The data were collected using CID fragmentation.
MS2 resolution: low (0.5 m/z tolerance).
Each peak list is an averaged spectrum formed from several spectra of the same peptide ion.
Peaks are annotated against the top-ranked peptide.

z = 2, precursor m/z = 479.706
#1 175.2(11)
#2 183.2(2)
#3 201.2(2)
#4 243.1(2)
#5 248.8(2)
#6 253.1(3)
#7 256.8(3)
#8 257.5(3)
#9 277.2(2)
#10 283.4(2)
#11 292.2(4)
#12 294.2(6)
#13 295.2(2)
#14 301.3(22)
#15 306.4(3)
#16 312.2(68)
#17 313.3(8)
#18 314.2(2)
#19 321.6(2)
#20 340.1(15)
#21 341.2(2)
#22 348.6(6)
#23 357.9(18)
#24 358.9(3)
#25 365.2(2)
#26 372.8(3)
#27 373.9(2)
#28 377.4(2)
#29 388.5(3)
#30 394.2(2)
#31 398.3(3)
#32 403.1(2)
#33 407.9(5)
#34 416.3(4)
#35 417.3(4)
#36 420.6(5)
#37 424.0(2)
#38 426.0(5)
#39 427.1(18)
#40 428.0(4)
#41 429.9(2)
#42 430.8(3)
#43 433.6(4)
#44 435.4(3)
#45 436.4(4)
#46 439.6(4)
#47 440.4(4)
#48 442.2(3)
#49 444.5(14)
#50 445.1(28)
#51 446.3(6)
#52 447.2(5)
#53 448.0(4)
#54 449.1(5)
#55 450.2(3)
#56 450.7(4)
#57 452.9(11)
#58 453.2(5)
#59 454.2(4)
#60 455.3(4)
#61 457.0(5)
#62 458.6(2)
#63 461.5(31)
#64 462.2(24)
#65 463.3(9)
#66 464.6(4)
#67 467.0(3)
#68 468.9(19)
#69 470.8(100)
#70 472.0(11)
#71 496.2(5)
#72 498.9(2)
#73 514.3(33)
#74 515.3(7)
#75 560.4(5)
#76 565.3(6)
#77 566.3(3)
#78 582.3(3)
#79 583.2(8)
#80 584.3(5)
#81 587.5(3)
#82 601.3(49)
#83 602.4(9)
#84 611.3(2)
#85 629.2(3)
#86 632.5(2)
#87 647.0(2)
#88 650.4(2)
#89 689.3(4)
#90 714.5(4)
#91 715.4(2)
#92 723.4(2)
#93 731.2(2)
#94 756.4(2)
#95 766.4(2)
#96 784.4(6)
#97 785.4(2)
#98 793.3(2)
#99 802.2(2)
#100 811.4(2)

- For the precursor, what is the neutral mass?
  With 1.00728 as the proton mass, (m/z − 1.00728) × 2 = 957.397 Da.

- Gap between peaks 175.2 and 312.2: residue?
  Delta = 137.0; match: histidine (H) (residue mass 137.1).

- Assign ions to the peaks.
  y1 = 175.2, y2 = 312.2, y4 = 514.3, y5 = 601.3, y5++ = 301.3, b4 = 445.1, b7 = 784.4, y5-H2O = 583.2, b3-H2O = 340.1, b6-H2O = 629.2, b7-H2O = 766.4, y6++ or b3 = 357.9, y3 or b4-H2O = 427.1, prec-H2O++ = 470.8, b4 M+1 = 446.3, y4 M+1 = 515.3, y5 M+1 = 602.4, b7 M+1 = 785.4

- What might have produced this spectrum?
  C[+39.9949]TLSSDHR
Reliability: very strong, 99%
Could also be: none in contention

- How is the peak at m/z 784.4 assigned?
  mz=784.4; ion=b7; description=the first 7 residues (CTLSSDH), charge 1+

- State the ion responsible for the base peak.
  m/z 470.8 corresponds to prec-H2O++, i.e. the whole peptide after loss of water.